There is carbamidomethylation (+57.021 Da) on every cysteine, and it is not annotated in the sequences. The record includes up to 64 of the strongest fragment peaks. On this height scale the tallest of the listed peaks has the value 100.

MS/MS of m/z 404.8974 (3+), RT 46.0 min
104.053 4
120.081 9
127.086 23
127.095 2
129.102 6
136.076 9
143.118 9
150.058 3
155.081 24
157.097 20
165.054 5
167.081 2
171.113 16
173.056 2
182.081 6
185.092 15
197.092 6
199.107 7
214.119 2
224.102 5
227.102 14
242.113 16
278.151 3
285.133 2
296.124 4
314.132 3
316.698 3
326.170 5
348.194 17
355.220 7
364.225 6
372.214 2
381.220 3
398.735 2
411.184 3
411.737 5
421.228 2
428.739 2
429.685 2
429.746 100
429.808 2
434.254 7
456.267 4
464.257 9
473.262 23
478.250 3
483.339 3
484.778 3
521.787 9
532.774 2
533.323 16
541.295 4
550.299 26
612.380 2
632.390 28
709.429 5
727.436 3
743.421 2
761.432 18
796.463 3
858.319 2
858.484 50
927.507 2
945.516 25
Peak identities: 150.058 (y1 +M) | 278.151 (y2 +K) | 434.254 (y3 +R) | 533.323 (y4 +V) | 632.390 (y5 +V) | 316.698 (y5++) | 761.432 (y6 +E) | 381.220 (y6++) | 858.484 (y7 +P) | 429.746 (y7++) | 945.516 (y8 +S) | 473.262 (y8++) | 521.787 (y9++ +P) | 348.194 (y9+++) | 550.299 (y10++ +G) | 171.113 (b2 +IG) | 743.421 (y6-H2O) | 372.214 (y6-H2O++) | 421.228 (y7-NH3++) | 927.507 (y8-H2O) | 464.257 (y8-H2O++) | 541.295 (y10-H2O++) | 143.118 (a2) | 127.086 (internal GP-CO) | 155.081 (internal GP) | 157.097 (internal PS-CO) | 167.081 (internal PS-H2O) | 185.092 (internal PS) | 199.107 (internal PE-CO) | 224.102 (internal GPS-H2O) | 227.102 (internal PE) | 242.113 (internal GPS) | 296.124 (internal SPE-H2O) | 314.132 (internal SPE) | 326.170 (internal PEV) | 411.184 (internal PSPE) | 483.339 (internal VVRK) | 709.429 (internal PEVVRK) | 104.053 (Imm-M)
First choice: IGPSPEVVRKM
How sure: very high, 99%
PTMs: none; Elemental formula: C53H93N15O15S; Calculated mass: 1211.6696 Da; Bond coverage: 10 of 10; Protein: Pyruvate carboxylase, mitochondrial (PC, P11498); Protein's organism: Homo sapiens; Neutral mass: 1211.670 Da; Specificity: one end was not made by the enzyme; Stretches of unproven order: none

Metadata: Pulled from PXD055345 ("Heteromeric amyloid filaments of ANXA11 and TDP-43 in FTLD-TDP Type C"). The origin of the sample is Homo sapiens. Sample conditions: material: prefrontal cortex, sarkosyl-insoluble filament extract; clinical group: FTLD-TDP type C; extract: sarkosyl-insoluble, chymotrypsin digest; fraction: 3. Digestion of the proteins employed chymotrypsin. How were the spectra acquired? On Q Exactive Plus, using HCD.